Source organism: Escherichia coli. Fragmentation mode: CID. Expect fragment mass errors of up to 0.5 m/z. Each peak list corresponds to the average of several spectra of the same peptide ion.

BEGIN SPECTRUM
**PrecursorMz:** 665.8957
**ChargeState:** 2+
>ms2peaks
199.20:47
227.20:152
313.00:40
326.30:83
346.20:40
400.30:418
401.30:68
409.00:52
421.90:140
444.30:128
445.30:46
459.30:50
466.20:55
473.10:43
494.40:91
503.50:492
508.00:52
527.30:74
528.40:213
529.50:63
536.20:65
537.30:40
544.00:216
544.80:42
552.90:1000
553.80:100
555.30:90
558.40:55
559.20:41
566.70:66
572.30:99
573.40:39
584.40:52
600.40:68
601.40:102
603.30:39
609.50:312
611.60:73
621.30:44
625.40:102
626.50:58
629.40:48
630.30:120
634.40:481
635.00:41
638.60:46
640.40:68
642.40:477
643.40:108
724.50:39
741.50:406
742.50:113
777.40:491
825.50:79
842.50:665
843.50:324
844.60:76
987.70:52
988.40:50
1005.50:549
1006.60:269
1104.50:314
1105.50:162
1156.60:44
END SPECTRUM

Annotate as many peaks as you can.
400.30  y3
528.40  y4
642.40  y5
741.50  y6
842.50  y7
421.90  y7^2
1005.50  y8
503.50  y8^2
1104.50  y9
552.90  y9^2
609.50  y10^2
227.20  b2
326.30  b3
1156.60  b10
625.40  y5-NH3
724.50  y6-NH3
825.50  y7-NH3
987.70  y8-H2O
494.40  y8-H2O^2
544.00  y9-H2O^2
572.30  b5-H2O
199.20  a2
401.30  y3 13C
529.50  y4 13C
643.40  y5 13C
742.50  y6 13C
843.50  y7 13C
1006.60  y8 13C
1105.50  y9 13C

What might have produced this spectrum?
ILVYTVNKPQR (prob. 0.99)

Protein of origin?
Glycerophosphodiester phosphodiesterase, cytoplasmic (ugpQ, P10908), residues 210 to 220.

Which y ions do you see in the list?
y3, y4, y5, y6, y7, y8, y9 and y10.

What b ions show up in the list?
b2, b3 and b10.